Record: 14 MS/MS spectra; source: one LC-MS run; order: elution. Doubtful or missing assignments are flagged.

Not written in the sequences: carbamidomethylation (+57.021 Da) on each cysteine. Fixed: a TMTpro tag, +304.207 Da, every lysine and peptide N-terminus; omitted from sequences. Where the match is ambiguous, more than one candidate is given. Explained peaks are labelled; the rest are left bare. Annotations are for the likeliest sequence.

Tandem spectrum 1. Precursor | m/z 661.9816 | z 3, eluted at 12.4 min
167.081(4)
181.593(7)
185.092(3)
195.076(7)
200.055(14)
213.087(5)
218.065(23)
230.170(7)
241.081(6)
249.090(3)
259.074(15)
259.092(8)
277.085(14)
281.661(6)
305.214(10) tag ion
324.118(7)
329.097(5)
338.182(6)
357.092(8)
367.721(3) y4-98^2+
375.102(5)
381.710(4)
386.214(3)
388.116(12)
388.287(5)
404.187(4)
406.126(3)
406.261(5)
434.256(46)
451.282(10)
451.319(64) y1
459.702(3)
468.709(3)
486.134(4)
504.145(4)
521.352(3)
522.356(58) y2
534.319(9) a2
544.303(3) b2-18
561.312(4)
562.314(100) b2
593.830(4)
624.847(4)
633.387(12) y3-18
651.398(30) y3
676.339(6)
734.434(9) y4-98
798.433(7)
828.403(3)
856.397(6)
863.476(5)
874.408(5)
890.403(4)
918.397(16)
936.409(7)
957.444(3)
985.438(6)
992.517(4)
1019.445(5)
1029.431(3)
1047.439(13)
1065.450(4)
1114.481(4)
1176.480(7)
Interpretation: QEAGASGCST[Phospho]EAK - 35%; or QEAGAS[Phospho]GCSTEAK - 30%; or QEAGASGCS[Phospho]TEAK - 5%
Too few site-determining ions to place the modification firmly.

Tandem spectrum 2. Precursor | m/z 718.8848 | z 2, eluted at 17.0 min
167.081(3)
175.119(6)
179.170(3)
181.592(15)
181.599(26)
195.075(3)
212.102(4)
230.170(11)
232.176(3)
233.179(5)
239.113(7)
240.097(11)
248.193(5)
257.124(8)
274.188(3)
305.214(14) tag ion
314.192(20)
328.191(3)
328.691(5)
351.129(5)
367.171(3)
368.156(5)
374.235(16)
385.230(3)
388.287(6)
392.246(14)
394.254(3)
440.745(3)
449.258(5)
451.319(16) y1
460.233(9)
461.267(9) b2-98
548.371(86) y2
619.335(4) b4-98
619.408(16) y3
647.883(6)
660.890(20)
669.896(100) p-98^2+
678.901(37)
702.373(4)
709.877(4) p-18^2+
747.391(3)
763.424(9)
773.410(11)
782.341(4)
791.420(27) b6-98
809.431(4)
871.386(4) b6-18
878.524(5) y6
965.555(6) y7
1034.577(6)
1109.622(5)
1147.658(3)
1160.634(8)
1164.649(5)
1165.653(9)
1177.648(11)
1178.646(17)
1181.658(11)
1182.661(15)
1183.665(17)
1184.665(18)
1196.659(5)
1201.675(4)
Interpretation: S[Phospho]SGTTAPK - 80%; or SS[Phospho]GTTAPK - 20%
Too few site-determining ions to place the modification firmly.

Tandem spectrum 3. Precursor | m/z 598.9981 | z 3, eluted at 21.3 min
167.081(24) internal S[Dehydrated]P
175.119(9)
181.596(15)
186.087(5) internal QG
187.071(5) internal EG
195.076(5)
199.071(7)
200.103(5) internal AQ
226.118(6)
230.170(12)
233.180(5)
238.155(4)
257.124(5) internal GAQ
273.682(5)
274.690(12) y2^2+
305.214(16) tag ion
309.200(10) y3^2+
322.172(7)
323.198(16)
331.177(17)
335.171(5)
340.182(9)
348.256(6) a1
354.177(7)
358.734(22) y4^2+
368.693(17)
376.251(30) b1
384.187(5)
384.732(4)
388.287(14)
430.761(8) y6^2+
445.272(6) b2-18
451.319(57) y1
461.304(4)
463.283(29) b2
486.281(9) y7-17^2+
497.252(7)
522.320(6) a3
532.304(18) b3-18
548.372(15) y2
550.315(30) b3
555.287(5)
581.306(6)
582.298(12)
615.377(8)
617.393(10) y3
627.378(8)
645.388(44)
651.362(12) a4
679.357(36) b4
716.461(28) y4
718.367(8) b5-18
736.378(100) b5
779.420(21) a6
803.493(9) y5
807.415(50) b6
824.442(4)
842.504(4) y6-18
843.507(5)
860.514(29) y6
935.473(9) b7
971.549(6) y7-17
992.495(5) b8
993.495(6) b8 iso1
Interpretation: ASSEGAQGSVS[Dehydrated]PK - 90%

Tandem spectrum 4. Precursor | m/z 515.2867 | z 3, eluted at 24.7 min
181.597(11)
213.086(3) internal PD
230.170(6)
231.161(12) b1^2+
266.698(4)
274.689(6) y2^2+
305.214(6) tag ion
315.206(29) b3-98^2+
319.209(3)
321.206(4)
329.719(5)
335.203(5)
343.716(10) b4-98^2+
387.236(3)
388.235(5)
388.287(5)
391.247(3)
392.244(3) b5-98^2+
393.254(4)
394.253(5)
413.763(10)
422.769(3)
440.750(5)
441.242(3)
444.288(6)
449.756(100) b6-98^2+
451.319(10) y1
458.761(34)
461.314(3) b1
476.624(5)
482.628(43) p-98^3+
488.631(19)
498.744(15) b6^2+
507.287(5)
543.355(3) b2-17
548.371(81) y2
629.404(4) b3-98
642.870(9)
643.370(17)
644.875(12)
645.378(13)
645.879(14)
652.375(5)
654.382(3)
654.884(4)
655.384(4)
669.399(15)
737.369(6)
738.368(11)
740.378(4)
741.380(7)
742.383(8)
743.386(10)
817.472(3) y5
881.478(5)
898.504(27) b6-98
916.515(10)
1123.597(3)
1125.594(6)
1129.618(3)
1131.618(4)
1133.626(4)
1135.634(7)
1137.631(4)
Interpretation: RVS[Phospho]GPDPK - 99%
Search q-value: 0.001

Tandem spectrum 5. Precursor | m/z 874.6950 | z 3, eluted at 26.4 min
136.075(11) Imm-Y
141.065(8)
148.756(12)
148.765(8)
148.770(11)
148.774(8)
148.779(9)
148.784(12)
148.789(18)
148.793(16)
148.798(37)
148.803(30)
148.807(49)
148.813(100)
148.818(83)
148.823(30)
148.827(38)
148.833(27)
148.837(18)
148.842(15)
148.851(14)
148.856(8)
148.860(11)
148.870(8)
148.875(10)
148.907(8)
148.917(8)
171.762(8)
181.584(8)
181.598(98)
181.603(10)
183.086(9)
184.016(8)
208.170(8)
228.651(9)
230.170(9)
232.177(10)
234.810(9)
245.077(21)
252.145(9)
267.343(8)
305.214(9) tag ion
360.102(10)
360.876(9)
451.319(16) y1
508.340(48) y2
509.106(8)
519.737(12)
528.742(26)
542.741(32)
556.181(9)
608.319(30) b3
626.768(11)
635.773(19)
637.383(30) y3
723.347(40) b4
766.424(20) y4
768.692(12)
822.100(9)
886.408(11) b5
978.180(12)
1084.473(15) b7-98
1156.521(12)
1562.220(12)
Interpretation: STDDYS[Phospho]EADEDDEEEGK - 99%
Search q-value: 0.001

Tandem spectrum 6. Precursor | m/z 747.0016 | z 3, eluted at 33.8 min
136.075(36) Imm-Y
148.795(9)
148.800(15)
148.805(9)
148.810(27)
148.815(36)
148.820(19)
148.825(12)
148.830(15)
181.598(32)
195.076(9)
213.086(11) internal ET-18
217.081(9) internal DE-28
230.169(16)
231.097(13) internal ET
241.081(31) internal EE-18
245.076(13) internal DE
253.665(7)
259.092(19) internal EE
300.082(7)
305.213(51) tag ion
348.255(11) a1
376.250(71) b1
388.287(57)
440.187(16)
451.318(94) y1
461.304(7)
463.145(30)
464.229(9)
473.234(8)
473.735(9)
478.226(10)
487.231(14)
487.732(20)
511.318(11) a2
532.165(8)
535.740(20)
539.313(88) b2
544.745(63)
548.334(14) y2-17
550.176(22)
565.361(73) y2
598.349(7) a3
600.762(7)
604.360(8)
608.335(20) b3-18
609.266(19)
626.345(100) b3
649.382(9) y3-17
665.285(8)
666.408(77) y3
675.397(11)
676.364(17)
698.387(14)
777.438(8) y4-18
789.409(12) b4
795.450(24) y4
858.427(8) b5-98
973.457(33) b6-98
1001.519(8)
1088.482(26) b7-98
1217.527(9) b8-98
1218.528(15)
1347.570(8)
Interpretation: AYSYS[Phospho]DDEEETNK - 99%
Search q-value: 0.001

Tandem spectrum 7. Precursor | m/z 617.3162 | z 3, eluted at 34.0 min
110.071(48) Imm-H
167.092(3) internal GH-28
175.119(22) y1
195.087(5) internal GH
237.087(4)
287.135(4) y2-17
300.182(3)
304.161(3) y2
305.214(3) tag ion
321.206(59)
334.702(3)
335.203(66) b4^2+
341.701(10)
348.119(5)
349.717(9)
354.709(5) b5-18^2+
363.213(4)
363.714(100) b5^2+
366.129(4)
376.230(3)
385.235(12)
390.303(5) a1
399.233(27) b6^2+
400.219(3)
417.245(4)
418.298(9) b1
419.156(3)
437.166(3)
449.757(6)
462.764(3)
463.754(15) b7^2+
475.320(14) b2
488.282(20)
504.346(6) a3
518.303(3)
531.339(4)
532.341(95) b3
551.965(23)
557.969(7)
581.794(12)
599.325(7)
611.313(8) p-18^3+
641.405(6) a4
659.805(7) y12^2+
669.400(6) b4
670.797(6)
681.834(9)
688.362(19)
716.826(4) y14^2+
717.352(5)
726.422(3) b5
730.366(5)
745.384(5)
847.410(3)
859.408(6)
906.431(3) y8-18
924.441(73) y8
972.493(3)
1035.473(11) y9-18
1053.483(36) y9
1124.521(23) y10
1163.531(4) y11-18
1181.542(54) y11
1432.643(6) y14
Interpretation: IGGHGAEYVAEASER - 75%

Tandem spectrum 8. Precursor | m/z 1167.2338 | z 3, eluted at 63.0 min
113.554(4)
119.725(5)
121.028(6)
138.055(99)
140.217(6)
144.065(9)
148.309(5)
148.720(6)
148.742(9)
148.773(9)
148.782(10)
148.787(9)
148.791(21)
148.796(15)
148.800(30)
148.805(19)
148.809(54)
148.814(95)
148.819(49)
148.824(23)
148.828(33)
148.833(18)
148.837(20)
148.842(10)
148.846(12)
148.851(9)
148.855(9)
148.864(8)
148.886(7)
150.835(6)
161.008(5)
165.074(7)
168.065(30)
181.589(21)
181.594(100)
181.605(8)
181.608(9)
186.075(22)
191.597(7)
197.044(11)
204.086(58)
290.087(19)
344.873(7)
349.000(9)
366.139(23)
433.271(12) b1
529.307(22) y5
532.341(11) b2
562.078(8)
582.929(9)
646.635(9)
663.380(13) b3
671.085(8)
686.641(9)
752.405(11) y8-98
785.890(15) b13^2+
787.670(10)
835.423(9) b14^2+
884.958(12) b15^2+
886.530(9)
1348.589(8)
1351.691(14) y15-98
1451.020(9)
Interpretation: QVMGPSGPGFHGNVVSGHPASAATTPGS[Phospho]PSLGR isolated at M+1 - 80%; or QVMGPSGPGFHGNVVSGHPASAATT[Phospho]PGSPSLGR isolated at M+1 - 5%
Too few site-determining ions to place the modification firmly.

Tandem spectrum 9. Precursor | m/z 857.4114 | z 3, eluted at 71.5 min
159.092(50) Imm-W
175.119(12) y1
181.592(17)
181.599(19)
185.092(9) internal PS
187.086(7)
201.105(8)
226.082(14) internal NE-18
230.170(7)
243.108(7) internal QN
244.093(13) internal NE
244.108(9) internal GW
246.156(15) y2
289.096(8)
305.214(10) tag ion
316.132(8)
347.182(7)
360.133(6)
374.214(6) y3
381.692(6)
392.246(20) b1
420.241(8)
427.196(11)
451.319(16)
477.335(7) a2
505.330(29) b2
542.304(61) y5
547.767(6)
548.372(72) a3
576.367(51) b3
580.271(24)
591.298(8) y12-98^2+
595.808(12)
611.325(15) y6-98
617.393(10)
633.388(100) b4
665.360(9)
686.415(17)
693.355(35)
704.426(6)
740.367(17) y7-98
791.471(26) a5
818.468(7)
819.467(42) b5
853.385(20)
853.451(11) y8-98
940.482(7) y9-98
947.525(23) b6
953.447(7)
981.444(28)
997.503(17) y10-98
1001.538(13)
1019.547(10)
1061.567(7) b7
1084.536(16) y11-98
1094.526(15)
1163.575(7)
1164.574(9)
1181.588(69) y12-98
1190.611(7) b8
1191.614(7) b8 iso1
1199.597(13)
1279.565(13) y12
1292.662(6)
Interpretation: SLAGWQNETPSGSLES[Phospho]PAQAR - 99%
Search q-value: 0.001

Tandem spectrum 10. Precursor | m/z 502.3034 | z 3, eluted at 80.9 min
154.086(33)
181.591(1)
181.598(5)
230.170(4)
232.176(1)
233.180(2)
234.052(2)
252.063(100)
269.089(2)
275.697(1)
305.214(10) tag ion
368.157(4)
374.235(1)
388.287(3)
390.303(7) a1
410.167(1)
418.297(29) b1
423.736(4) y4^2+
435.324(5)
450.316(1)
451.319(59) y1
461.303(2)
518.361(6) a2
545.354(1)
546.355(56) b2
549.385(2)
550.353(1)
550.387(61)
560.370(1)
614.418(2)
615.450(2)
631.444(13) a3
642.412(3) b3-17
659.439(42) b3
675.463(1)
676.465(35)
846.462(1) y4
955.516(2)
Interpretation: LQLLT[Phospho]TK - 70%; or LQLLTT[Phospho]K - 25%
Too few site-determining ions to place the modification firmly.

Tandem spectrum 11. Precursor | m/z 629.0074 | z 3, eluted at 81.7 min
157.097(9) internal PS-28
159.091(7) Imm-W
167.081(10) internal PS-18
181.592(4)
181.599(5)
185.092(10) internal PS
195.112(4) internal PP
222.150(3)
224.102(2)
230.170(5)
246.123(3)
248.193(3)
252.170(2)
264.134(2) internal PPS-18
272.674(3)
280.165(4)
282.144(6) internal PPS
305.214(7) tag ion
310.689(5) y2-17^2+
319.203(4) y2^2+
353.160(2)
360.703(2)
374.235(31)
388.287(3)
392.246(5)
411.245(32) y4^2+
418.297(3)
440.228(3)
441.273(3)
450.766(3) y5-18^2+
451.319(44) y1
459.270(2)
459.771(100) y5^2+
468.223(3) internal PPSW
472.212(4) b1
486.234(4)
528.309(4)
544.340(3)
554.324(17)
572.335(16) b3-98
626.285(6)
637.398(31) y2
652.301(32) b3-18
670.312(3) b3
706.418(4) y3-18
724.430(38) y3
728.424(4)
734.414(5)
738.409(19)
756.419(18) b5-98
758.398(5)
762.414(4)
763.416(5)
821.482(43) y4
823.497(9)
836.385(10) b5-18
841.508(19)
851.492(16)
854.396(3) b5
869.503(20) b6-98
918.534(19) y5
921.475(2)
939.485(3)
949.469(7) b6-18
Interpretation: S[Phospho]PTPSLPPSWK - 90%; or SPT[Phospho]PSLPPSWK - 10%
Too few site-determining ions to place the modification firmly.

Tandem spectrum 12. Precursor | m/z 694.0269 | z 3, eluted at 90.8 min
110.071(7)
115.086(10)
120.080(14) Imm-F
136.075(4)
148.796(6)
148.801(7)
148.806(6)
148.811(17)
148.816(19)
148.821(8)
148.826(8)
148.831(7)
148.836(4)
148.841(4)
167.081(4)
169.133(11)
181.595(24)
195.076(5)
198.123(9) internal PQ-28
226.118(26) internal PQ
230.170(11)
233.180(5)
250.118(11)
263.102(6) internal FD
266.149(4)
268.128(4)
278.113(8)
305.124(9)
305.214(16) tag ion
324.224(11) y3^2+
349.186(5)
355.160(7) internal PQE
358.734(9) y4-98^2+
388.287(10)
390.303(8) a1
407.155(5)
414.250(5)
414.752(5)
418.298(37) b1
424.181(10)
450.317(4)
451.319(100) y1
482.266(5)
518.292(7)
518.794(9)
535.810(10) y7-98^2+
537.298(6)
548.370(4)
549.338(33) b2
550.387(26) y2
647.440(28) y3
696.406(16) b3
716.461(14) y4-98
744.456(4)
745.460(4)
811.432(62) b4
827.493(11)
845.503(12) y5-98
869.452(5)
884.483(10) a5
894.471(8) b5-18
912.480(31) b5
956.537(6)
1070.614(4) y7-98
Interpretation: LMFDTPQES[Phospho]PVK - 99%
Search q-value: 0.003

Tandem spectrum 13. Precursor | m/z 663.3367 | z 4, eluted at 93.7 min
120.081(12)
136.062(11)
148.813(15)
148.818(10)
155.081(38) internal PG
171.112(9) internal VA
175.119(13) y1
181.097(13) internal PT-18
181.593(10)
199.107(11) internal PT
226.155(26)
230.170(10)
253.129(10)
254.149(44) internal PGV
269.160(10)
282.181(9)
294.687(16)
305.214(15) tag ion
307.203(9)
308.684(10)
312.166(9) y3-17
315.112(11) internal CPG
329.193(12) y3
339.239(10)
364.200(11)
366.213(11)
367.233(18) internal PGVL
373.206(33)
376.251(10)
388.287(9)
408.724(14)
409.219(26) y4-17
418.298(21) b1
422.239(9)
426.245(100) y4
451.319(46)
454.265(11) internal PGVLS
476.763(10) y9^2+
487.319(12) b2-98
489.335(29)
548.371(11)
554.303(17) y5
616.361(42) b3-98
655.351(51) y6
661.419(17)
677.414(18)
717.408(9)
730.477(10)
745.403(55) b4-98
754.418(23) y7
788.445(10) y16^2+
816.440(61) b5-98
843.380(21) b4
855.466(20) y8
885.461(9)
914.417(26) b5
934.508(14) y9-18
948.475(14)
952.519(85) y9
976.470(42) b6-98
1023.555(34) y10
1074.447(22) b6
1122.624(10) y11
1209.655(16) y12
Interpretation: LS[Phospho]EEACPGVLSVAPTVTQPPGR isolated at M+1 - 99%
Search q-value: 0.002

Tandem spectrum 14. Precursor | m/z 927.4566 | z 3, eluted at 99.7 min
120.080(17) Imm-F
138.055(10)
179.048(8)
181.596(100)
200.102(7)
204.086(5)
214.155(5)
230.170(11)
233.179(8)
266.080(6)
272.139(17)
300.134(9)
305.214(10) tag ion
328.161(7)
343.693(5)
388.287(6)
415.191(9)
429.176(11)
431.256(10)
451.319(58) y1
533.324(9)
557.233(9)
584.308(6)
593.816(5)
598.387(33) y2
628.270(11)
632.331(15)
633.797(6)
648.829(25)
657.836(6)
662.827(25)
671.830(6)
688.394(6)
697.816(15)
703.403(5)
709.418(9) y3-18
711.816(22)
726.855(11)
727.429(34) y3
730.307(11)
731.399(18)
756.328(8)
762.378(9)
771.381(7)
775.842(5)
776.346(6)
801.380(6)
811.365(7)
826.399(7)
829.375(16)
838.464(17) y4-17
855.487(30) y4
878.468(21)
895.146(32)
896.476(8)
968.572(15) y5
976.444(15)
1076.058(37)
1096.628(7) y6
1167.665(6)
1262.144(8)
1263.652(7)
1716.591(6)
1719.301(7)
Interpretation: ATS[Phospho]NVFAMFDQSQIQEFK isolated at M+1 - 50%; or ATSNVFAMFDQS[Phospho]QIQEFK isolated at M+1 - 25%; or AT[Phospho]SNVFAMFDQSQIQEFK isolated at M+1 - 15%
Too few site-determining ions to place the modification firmly.

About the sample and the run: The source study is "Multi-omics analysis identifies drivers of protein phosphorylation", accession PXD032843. Sample from Mus musculus. Recorded for this sample: strain: Collaborative Cross strains (mixed in multiplex); material: heart; treatment: fasted 6 hours; extract: Fe-NTA phosphopeptide enrichment; multiplexed samples: male and female mice of 58 Collaborative Cross strains plus pooled reference. Proteins were cut into peptides with trypsin. Fragmentation | HCD.